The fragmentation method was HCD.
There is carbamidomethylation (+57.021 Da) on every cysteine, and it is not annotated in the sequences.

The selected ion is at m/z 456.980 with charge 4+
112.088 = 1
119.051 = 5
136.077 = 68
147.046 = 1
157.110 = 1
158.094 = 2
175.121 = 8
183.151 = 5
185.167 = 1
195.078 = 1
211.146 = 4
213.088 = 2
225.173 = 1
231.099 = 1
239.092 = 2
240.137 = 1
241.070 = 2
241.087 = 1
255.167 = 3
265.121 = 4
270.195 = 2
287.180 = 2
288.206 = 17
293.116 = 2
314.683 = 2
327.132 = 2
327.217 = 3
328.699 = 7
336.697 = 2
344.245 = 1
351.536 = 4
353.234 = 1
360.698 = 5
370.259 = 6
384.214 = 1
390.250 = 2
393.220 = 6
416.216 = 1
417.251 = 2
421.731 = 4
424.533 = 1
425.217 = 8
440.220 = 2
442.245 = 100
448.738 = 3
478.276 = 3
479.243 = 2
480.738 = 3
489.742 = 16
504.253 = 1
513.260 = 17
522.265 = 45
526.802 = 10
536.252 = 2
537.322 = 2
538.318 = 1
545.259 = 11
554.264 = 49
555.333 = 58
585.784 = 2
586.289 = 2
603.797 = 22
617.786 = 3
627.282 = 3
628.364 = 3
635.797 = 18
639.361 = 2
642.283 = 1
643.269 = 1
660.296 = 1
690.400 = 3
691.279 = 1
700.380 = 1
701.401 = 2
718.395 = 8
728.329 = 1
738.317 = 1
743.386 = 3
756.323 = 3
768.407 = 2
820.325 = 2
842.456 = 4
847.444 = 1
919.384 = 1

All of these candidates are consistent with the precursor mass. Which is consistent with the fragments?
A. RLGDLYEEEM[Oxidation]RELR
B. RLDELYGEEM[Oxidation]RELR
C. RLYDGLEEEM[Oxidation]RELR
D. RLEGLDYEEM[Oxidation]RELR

Choice A (RLGDLYEEEM[Oxidation]RELR).

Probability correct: 0.99
Peak identities:
| m/z | ion |
|---|---|
| 442.245 | b4 |
| 136.077 | immonium Y |
| 555.333 | b5 |
| 554.264 | y8^2+ |
| 522.265 | y8-CH4SO^2+ |
| 603.797 | y9-CH4SO^2+ |
| 635.797 | y9^2+ |
| 288.206 | y2 |
| 489.742 | y7^2+ |
| 545.259 | y8-H2O^2+ |
| 425.217 | y6^2+ |
| 175.121 | y1 |
| 718.395 | b6 |
| 328.699 | y5-CH4SO^2+ |
| 393.220 | y6-CH4SO^2+ |
| 360.698 | y5^2+ |
| 265.121 | YE-CO internal |
| 327.217 | b3 |
| 690.400 | a6 |
| 627.282 | y9-NH3^2+ |
| 480.738 | y7-H2O^2+ |
| 617.786 | b10-H2O^2+ |
| 270.195 | b2 |
| 537.322 | b5-H2O |
| 417.251 | y3 |
| 293.116 | YE internal |
| 287.180 | y4^2+ |
| 158.094 | y1-NH3 |
| 112.088 | immonium R-NH3 |
| 157.110 | y1-H2O |
| 700.380 | b6-H2O |
| 416.216 | y6-H2O^2+ |
| 847.444 | b7 |